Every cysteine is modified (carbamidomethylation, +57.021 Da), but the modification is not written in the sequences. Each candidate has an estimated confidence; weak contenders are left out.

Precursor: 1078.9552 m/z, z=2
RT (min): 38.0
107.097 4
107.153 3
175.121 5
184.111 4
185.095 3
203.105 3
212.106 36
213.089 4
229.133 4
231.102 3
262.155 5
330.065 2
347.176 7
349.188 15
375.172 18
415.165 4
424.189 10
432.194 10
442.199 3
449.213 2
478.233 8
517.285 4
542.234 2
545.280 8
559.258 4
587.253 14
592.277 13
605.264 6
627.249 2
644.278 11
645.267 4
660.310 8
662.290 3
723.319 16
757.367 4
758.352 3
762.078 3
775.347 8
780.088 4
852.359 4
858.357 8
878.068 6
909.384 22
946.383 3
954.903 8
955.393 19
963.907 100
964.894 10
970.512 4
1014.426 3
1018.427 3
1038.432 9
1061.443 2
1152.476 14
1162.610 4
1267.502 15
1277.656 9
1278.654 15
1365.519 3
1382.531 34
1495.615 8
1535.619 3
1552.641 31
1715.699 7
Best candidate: ETPNYGIDDNEGEMNESSR
Assignment confidence: very high, 99%
Formula: C85H129N25O39S | Mass error: +16.6 ppm | Cleavages seen: 17 of 18 | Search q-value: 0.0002 | Protein match: DUF1510 domain-containing protein (BTBSAS_110038, A0A291KHM4) | Position in protein: 21-39 | Species: Brochothrix thermosphacta | Precursor neutral mass: 2155.896 Da | Order taken from the database: P3-N4
Peak assignments:
107.097 4 "none"
107.153 3 "none"
175.121 5 "y1"
184.111 4 "PN-CO internal"
185.095 3 "none"
203.105 3 "a2"
212.106 36 "PN internal"
213.089 4 "b2-H2O"
229.133 4 "none"
231.102 3 "b2"
262.155 5 "y2"
330.065 2 "none"
347.176 7 "none"
349.188 15 "y3"
375.172 18 "PNY internal"
415.165 4 "none"
424.189 10 "b4-H2O"
432.194 10 "PNYG internal"
442.199 3 "b4"
449.213 2 "YGID internal"
478.233 8 "y4"
517.285 4 "none"
542.234 2 "none"
545.280 8 "PNYGI internal"
559.258 4 "none"
587.253 14 "b5-H2O"
592.277 13 "y5"
605.264 6 "b5"
627.249 2 "none"
644.278 11 "b6-H2O"
645.267 4 "none"
660.310 8 "PNYGID internal"
662.290 3 "b6"
723.319 16 "y6"
757.367 4 "b7-H2O"
758.352 3 "b7-NH3"
762.078 3 "none"
775.347 8 "none"
780.088 4 "none"
852.359 4 "y7"
858.357 8 "y15^2"
878.068 6 "none"
909.384 22 "y8"
946.383 3 "none"
954.903 8 "y17-H2O^2"
955.393 19 "y17-NH3^2"
963.907 100 "y17^2"
964.894 10 "none"
970.512 4 "none"
1014.426 3 "y18^2"
1018.427 3 "none"
1038.432 9 "y9"
1061.443 2 "none"
1152.476 14 "y10"
1162.610 4 "none"
1267.502 15 "y11"
1277.656 9 "none"
1278.654 15 "none"
1365.519 3 "none"
1382.531 34 "y12"
1495.615 8 "y13"
1535.619 3 "y14-NH3"
1552.641 31 "y14"
1715.699 7 "y15"

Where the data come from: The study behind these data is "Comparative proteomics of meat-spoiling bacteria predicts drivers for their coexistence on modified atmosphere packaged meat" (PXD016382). Enzyme used for proteolysis: trypsin. Tandem mass spectra were obtained on Q Exactive HF-X by means of HCD fragmentation.